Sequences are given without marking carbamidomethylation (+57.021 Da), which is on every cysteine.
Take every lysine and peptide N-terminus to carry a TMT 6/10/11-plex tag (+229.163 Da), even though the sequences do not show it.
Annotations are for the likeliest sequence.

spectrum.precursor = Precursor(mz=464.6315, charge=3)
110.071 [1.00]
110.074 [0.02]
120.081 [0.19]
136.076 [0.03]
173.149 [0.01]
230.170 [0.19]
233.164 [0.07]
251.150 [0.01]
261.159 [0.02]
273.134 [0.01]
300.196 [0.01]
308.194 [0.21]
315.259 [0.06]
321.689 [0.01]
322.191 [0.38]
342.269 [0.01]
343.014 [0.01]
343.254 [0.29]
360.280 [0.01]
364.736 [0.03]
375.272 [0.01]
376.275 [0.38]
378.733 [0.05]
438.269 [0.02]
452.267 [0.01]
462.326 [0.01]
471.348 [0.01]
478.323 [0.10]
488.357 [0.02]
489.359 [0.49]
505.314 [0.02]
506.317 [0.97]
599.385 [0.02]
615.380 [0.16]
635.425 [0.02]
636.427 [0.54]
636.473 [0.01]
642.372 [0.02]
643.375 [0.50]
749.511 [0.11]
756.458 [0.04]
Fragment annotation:
110.07	immonium H
506.32	b2+
636.43	y3+
643.38	b3+
489.36	y2+
376.28	y1+
322.19	b3++
343.25	b1+
120.08	immonium F
230.17	intact tag
615.38	a3+
749.51	y4+
478.32	a2+
233.16	internal LF-CO
315.26	a1+
378.73	b4++
756.46	b4+
136.08	immonium Y
261.16	internal LF
251.15	internal HL
452.27	b5++
471.35	y2-H2O+
Suggested sequence: LYHLFLK (99%)
Chemical formula: C64[13C]8H112N12[15N]2O13
Error: -1.1 ppm
Matched intensity: 92%
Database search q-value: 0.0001
Protein match: Succinate--CoA ligase [GDP-forming] subunit beta, mitochondrial (Suclg2, Q9Z2I8)
Location: 229-235
Neutral mass: 1390.873 Da
Residues the ladder does not order: none

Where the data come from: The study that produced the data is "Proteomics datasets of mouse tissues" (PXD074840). Taxonomy: Mus musculus. The sample: strain: C57BL/6N; sex: male and female mixed in TMT set. Protease: trypsin. Acquisition details: instrument Orbitrap Exploris 240, fragmentation HCD.